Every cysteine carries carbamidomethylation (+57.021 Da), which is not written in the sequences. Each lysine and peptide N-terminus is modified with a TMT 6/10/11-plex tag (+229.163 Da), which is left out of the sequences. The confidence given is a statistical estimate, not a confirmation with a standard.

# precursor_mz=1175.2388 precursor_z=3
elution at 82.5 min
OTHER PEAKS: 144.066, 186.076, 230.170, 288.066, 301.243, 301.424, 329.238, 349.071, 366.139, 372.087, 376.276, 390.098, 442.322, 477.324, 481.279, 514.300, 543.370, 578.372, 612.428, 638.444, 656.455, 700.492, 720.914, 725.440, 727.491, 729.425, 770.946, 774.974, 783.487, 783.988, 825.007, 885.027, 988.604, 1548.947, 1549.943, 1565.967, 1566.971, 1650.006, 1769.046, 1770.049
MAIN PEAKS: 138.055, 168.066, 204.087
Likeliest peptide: VLTLANFTTK plus an N-glycan near 1956 Da; its composition is open, taking the precursor as the M+2 isotope peak
Estimated probability: 0.90
Labelled peaks: [(138.06, "ox HexNAc fragment"), (144.07, "ox HexNAc fragment"), (168.07, "ox HexNAc-2H2O"), (186.08, "ox HexNAc-H2O"), (204.09, "ox HexNAc"), (230.17, "tag ion"), (301.24, "a1"), (329.24, "b1"), (366.14, "ox HexHexNAc"), (376.28, "y1"), (442.32, "b2"), (477.32, "y2"), (543.37, "b3"), (578.37, "y3"), (638.44, "b4-H2O"), (656.46, "b4"), (725.44, "y4"), (727.49, "b5"), (783.49, "Y0²⁺"), (783.99, "Y0²⁺ M+1"), (885.03, "Y1²⁺"), (988.60, "b7"), (1565.97, "Y0"), (1566.97, "Y0 M+1"), (1769.05, "Y1"), (1770.05, "Y1 M+1")]

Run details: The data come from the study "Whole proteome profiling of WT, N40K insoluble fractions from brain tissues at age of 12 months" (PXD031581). Sample source (organism): Mus musculus. The protein sample was treated with trypsin for digestion. These are HCD spectra acquired on Q Exactive HF.